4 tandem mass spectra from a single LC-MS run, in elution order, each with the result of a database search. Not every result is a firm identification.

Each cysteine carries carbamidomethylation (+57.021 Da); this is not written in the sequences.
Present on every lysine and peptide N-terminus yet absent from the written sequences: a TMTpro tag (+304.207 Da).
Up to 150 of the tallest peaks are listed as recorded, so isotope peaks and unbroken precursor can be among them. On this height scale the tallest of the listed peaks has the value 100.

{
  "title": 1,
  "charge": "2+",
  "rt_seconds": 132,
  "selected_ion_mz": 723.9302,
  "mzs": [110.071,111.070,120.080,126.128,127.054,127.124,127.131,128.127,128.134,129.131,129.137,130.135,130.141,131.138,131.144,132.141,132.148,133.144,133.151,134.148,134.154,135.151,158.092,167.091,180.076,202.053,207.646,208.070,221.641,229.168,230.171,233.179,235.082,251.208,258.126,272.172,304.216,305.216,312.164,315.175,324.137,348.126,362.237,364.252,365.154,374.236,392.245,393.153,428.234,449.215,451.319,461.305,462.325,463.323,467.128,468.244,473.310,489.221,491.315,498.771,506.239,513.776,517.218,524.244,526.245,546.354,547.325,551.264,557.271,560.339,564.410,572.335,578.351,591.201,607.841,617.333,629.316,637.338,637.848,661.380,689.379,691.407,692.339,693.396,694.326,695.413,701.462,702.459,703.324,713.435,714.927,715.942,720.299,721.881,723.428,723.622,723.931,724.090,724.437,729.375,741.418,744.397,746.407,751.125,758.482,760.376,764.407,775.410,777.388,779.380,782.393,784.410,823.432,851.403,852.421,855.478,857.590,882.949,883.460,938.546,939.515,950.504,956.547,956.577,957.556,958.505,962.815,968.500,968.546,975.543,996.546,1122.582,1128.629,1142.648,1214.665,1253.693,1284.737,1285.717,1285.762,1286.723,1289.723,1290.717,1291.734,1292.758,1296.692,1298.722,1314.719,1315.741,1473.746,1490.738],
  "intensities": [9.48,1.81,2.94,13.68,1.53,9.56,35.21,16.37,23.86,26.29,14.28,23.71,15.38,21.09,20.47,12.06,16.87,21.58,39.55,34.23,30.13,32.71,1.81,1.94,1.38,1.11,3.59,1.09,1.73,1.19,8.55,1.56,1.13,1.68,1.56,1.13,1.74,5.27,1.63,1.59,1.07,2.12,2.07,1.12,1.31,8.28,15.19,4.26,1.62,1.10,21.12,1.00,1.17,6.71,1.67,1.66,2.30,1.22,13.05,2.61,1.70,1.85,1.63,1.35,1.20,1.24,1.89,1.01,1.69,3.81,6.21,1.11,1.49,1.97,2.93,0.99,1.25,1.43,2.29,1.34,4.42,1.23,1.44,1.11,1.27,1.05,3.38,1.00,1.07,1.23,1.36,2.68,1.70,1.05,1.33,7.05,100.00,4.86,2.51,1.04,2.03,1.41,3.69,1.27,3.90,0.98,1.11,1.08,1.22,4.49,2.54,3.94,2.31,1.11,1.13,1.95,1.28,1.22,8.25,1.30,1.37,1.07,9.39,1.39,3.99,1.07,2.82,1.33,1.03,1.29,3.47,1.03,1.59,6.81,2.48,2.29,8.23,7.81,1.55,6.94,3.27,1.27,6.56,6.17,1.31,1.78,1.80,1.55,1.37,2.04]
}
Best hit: SVSE(-h2o)GHLK
Confidence in the match: 50%
Could also be: SVS(-h2o)EGHLK [40%]
These differ only in where the modification sits.
Protein match: Glial fibrillary acidic protein (GFAP, P14136); Protein positions: 398-405; Organism: Homo sapiens; Observed mass: 1445.846 Da
Fragment assignments (top candidate): 110.07 -> imm H | 126.13 -> tag reporter | 127.12 -> tag reporter | 127.13 -> tag reporter | 128.13 -> tag reporter | 128.13 -> tag reporter | 129.13 -> tag reporter | 129.14 -> tag reporter | 130.14 -> tag reporter | 130.14 -> tag reporter | 131.14 -> tag reporter | 131.14 -> tag reporter | 132.14 -> tag reporter | 132.15 -> tag reporter | 133.14 -> tag reporter | 133.15 -> tag reporter | 134.15 -> tag reporter | 134.15 -> tag reporter | 135.15 -> tag reporter | 305.22 -> intact tag | 364.25 -> a1 | 392.25 -> b1 | 393.15 -> internal-SE(-h2o)GH | 451.32 -> y1 | 463.32 -> a2 | 473.31 -> b2-H2O | 491.32 -> b2 | 498.77 -> b7++ | 560.34 -> b3-H2O | 564.41 -> y2 | 578.35 -> b3 | 661.38 -> a4 | 689.38 -> b4 | 701.46 -> y3 | 702.46 -> y3 iso1 | 714.93 -> prec-H2O++ | 723.93 -> prec++ | 724.44 -> prec++ iso1 | 746.41 -> b5 | 758.48 -> y4 | 883.46 -> b6 | 938.55 -> y6-H2O | 939.52 -> y6-NH3 | 956.55 -> y6 | 957.56 -> y6 iso1 | 968.55 -> a7 | 996.55 -> b7

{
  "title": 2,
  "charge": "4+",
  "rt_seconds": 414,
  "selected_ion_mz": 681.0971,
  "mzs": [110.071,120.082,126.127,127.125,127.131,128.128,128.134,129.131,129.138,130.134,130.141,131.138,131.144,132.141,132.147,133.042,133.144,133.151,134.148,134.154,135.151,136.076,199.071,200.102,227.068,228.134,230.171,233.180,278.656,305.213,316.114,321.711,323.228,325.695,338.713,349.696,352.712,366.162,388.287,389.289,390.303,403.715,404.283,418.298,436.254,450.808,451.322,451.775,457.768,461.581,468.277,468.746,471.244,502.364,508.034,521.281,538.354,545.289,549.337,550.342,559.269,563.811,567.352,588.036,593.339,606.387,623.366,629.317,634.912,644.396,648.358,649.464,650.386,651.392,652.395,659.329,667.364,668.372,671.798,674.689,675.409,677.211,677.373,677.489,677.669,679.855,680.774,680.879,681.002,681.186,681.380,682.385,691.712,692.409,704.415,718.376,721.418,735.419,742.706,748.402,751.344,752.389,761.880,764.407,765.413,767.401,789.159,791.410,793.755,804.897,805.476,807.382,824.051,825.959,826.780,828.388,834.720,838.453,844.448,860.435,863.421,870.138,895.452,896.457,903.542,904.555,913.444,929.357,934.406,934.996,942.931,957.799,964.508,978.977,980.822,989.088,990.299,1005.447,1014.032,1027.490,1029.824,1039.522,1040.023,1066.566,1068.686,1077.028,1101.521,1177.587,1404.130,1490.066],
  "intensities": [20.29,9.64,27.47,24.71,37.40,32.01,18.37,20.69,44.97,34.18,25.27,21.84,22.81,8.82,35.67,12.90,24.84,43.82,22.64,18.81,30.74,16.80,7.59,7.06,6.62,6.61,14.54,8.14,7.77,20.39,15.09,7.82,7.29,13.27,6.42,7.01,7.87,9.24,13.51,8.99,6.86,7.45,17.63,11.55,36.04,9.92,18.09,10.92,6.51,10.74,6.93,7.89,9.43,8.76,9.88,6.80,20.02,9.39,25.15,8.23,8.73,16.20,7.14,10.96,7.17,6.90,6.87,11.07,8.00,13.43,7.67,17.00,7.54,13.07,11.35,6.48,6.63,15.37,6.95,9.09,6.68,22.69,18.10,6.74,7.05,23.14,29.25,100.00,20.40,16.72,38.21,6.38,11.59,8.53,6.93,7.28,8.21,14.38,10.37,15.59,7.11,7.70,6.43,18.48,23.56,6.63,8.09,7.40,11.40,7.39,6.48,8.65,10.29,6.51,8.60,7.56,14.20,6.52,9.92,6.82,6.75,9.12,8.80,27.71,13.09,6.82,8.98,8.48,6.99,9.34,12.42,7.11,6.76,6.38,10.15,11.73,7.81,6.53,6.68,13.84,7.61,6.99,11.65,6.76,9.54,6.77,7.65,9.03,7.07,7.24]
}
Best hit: MLTAQDMSYDEARN(deam)LHSK selected as M+2
Confidence in the match: 40%
Could also be: MLTAQ(deam)DMSYDEARNLHSK selected as M+2 [10%]; other [50%]
Observed mass: 2720.359 Da (M+2 peak)
Fragment assignments (top candidate): 110.07 -> imm H | 126.13 -> tag reporter | 127.13 -> tag reporter | 127.13 -> tag reporter | 128.13 -> tag reporter | 128.13 -> tag reporter | 129.13 -> tag reporter | 129.14 -> tag reporter | 130.13 -> tag reporter | 130.14 -> tag reporter | 131.14 -> tag reporter | 131.14 -> tag reporter | 132.14 -> tag reporter | 132.15 -> tag reporter | 133.14 -> tag reporter | 133.15 -> tag reporter | 134.15 -> tag reporter | 134.15 -> tag reporter | 135.15 -> tag reporter | 136.08 -> imm Y | 305.21 -> intact tag | 436.25 -> b1 | 451.32 -> y1 | 538.35 -> y2 | 549.34 -> b2 | 550.34 -> b2 iso1 | 650.39 -> b3 | 651.39 -> b3 iso1 | 652.40 -> b3 iso2 | 675.41 -> y3 | 721.42 -> b4 | 964.51 -> b6 | 1077.03 -> y16-H2O++

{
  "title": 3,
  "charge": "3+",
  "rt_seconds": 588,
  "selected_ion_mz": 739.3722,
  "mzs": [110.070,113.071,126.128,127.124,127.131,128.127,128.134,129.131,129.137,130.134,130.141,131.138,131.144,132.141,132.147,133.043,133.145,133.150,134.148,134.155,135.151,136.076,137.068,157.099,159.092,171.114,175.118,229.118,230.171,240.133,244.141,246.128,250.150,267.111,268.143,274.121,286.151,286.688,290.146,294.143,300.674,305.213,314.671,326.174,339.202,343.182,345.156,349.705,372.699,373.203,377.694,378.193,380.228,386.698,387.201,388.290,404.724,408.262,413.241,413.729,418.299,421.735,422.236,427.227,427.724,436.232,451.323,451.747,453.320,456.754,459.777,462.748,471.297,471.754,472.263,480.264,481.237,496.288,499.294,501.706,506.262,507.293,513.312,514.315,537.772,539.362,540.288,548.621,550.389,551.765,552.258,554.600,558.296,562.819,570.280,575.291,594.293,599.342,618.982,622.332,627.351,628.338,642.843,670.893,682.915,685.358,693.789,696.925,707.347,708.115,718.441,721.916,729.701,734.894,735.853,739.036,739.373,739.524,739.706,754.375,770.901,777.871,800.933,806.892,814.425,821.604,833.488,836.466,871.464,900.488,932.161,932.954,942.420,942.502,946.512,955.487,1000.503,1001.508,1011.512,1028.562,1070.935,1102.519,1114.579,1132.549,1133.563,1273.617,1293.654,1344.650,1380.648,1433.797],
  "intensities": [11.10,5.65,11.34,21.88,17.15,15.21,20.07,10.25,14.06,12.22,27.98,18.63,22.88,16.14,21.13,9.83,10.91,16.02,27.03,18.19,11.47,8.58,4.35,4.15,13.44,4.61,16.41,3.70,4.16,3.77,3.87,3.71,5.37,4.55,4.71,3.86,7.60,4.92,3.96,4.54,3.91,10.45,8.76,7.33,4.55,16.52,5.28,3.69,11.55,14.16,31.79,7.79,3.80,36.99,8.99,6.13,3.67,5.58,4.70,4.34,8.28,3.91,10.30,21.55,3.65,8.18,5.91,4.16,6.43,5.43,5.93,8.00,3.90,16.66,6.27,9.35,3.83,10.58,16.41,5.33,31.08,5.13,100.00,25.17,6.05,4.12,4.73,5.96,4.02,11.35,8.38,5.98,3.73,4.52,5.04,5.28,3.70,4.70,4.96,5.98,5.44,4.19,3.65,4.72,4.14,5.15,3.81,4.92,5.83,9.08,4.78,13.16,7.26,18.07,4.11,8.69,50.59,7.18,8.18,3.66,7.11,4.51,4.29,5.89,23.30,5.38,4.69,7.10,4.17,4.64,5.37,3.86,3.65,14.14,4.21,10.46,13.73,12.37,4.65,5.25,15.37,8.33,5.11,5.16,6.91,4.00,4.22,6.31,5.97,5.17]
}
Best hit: GHEGSVACLWWDPIQR selected as M+1
Confidence in the match: 99%
Elemental formula: C93[13C]7H148N26[15N]2O27S; Protein match: WD repeat and FYVE domain-containing protein 1 (WDFY1, Q8IWB7); Protein positions: 197-212; Organism: Homo sapiens; Observed mass: 2215.095 Da (M+1 peak); Order not fixed by the main ion series: G1-H2, W11-D12, P13-Q15
Fragment assignments: 110.07 -> imm H | 126.13 -> tag reporter | 127.12 -> tag reporter | 127.13 -> tag reporter | 128.13 -> tag reporter | 128.13 -> tag reporter | 129.13 -> tag reporter | 129.14 -> tag reporter | 130.13 -> tag reporter | 130.14 -> tag reporter | 131.14 -> tag reporter | 131.14 -> tag reporter | 132.14 -> tag reporter | 132.15 -> tag reporter | 133.04 -> imm C(cam) | 133.15 -> tag reporter | 133.15 -> tag reporter | 134.15 -> tag reporter | 134.16 -> tag reporter | 135.15 -> tag reporter | 159.09 -> imm W | 171.11 -> internal-VA | 175.12 -> y1 | 246.13 -> internal-CL-CO | 250.15 -> b2++ | 267.11 -> internal-HE | 274.12 -> internal-CL | 286.15 -> y2-NH3 | 305.21 -> intact tag | 314.67 -> b3++ | 339.20 -> internal-PIQ | 343.18 -> b4++ | 345.16 -> internal-ACL | 377.69 -> b5-H2O++ | 378.19 -> b5-H2O++ iso1 | 386.70 -> b5++ | 387.20 -> b5++ iso1 | 427.23 -> b6-H2O++ | 436.23 -> b6++ | 462.75 -> b7-H2O++ | 471.30 -> a2 | 471.75 -> b7++ | 496.29 -> y4-NH3 | 499.29 -> b2 | 513.31 -> y4 | 514.32 -> y4 iso1 | 551.77 -> b8++ | 628.34 -> b3 | 685.36 -> b4 | 739.04 -> prec+++ | 739.37 -> prec+++ iso1 | 739.71 -> prec+++ iso2 | 754.38 -> b5-H2O | 814.43 -> y6 | 871.46 -> b6 | 942.50 -> b7 | 1000.50 -> y7 | 1001.51 -> y7 iso1 | 1102.52 -> b8 | 1273.62 -> y9 | 1344.65 -> y10

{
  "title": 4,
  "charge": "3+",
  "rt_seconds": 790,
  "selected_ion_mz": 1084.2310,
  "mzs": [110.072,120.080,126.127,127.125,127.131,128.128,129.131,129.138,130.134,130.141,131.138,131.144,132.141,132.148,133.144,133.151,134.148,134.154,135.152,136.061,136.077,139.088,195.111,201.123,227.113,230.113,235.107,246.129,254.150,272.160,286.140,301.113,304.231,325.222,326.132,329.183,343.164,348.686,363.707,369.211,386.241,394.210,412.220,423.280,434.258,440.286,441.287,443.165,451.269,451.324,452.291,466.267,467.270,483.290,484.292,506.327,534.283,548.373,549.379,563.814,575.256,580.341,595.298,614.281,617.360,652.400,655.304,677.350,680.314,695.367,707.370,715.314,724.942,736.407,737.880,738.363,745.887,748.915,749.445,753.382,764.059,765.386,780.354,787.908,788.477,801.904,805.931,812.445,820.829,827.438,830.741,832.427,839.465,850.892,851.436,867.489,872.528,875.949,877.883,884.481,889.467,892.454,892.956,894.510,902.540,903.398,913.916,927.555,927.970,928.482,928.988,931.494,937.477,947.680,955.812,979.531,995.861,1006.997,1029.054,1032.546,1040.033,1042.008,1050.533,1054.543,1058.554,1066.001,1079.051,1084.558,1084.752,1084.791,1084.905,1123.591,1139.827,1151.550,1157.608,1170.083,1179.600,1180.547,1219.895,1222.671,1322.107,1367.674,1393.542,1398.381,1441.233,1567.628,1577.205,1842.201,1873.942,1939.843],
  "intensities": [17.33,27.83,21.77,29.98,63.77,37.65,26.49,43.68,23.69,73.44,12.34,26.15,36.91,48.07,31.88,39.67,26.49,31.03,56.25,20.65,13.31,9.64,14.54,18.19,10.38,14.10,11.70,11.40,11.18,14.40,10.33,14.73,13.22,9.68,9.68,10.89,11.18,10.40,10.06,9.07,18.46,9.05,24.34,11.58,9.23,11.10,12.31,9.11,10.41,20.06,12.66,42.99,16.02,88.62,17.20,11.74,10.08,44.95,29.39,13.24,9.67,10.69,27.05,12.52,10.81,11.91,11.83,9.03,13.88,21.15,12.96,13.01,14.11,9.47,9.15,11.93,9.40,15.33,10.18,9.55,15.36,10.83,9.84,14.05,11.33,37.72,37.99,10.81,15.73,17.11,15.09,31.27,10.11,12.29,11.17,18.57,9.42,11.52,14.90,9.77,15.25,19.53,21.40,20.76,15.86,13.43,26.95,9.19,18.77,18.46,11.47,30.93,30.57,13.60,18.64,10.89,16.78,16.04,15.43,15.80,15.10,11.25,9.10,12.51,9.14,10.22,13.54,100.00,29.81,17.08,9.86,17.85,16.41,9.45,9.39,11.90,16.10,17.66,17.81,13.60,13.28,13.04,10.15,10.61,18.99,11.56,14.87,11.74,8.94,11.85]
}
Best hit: FGGEHVPNSPFQVTALAGDQPSVQPPLR(cit)
Confidence in the match: 35%
Could also be: other [65%]
Observed mass: 3249.671 Da
Fragment assignments: 110.07 -> imm H | 120.08 -> imm F | 126.13 -> tag reporter | 127.13 -> tag reporter | 127.13 -> tag reporter | 128.13 -> tag reporter | 129.13 -> tag reporter | 129.14 -> tag reporter | 130.13 -> tag reporter | 130.14 -> tag reporter | 131.14 -> tag reporter | 131.14 -> tag reporter | 132.14 -> tag reporter | 132.15 -> tag reporter | 133.14 -> tag reporter | 133.15 -> tag reporter | 134.15 -> tag reporter | 134.15 -> tag reporter | 135.15 -> tag reporter | 272.16 -> y2-NH3 | 301.11 -> internal-GDQ | 329.18 -> internal-QVT | 369.21 -> y3-NH3 | 386.24 -> y3 | 412.22 -> internal-QPSV | 452.29 -> b1 | 466.27 -> y4-NH3 | 467.27 -> y4-NH3 iso1 | 483.29 -> y4 | 484.29 -> y4 iso1 | 677.35 -> b4-H2O | 695.37 -> b4 | 832.43 -> b5 | 889.47 -> y17++ | 892.45 -> b14-H2O++ | 892.96 -> b14-H2O++ iso1 | 894.51 -> y8 | 927.97 -> b15-H2O++ | 931.49 -> b6 | 1029.05 -> b17++ | 1170.08 -> b20-H2O++

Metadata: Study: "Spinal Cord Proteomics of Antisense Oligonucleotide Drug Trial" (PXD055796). This one is from Homo sapiens. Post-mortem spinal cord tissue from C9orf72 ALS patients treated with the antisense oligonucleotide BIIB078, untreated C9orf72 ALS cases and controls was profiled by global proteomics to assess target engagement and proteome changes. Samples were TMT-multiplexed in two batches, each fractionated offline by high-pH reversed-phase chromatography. The sample: run type: fraction series; material: spinal cord tissue; extract: high-pH reversed-phase peptide fraction; fraction: 87. Proteolysis was carried out with trypsin. The instrument was Orbitrap Astral, and the fragmentation method was HCD.